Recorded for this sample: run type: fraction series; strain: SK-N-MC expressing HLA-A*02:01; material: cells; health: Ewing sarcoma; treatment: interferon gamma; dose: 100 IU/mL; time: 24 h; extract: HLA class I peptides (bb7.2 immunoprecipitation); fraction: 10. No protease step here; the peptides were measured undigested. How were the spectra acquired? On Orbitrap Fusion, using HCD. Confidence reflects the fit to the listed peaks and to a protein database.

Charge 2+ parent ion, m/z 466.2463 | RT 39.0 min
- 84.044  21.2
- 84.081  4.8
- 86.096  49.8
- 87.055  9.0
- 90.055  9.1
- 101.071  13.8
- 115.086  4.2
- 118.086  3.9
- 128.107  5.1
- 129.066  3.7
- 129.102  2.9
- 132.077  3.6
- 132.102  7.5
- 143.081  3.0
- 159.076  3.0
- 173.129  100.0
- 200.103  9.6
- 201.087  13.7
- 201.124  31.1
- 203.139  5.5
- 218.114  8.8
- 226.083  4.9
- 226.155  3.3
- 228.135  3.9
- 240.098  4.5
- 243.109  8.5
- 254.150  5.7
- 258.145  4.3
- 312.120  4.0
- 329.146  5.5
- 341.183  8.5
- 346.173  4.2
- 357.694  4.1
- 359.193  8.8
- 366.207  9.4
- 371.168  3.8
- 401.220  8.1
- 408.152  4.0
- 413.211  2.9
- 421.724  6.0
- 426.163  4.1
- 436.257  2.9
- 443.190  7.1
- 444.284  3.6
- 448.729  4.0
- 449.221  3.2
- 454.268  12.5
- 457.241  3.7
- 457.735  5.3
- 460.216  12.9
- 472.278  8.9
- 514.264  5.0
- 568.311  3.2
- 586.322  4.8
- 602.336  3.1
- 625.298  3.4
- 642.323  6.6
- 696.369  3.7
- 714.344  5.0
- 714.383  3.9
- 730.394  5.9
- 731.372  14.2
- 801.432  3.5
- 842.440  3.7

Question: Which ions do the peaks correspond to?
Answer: 90.06 -> y1, 218.11 -> y2, 346.17 -> y3, 460.22 -> y4, 731.37 -> y7, 201.12 -> b2, 258.15 -> b3, 359.19 -> b4, 472.28 -> b5, 586.32 -> b6, 714.38 -> b7, 842.44 -> b8, 200.10 -> y2-H2O, 201.09 -> y2-NH3, 329.15 -> y3-NH3, 443.19 -> y4-NH3, 714.34 -> y7-NH3, 341.18 -> b4-H2O, 454.27 -> b5-H2O, 568.31 -> b6-H2O, 696.37 -> b7-H2O, 173.13 -> a2, 457.24 -> prec-H2O++, 457.74 -> prec-NH3++, 159.08 -> int(GT), 228.14 -> int(IN), 243.11 -> int(NQ), 371.17 -> int(NQQ), 84.04 -> Imm-Q-NH3, 86.10 -> Imm-L/I, 87.06 -> Imm-N, 101.07 -> Imm-Q

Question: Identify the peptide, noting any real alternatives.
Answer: SIGTINQQA [0.99]
Likely interfering peptide: AAM[+15.9949]KALQAL (2+, m/z 466.77): 132.10 -> y1, 143.08 -> b2, 203.14 -> y2, 444.28 -> y4, 602.34 -> b6, 730.39 -> b7, 801.43 -> b8